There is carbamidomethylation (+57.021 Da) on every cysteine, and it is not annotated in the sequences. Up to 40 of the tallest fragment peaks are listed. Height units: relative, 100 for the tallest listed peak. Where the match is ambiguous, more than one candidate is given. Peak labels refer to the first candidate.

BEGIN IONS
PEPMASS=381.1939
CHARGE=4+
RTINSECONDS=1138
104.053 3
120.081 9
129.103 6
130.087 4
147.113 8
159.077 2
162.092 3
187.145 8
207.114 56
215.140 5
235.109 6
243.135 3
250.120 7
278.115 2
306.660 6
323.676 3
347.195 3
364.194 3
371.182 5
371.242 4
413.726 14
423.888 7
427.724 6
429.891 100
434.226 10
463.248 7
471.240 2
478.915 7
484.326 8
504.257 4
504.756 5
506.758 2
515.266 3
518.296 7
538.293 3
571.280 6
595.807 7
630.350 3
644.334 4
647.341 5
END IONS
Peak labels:
- y11(3+), 429.891
- a2, 207.114
- y4, 434.226
- immonium F, 120.081
- y1, 147.113
- y12(3+), 478.915
- y10(2+), 595.807
- y1-18, 129.103
- b2, 235.109
- int(EI-28), 215.140
- y11(2+), 644.334
- y1-17, 130.087
- int(EI), 243.135
- y3, 347.195
- y9(2+), 538.293
- int(SA), 159.077
Best hit: SFPDRKDEISAEK (0.99)
Elemental formula: C65H104N18O24
Mass error: -0.4 ppm
Backbone bonds with an ion: 7 of 12

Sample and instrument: Derived from Homo sapiens. Experimental condition: clinical group: histologically normal; time: adult; material: retina; extract: SDS-PAGE gel protein fractionation; method: gel fractionation, LTQ Orbitrap Velos; fraction: 06. Protease used: trypsin. The experiment used HCD for fragmentation.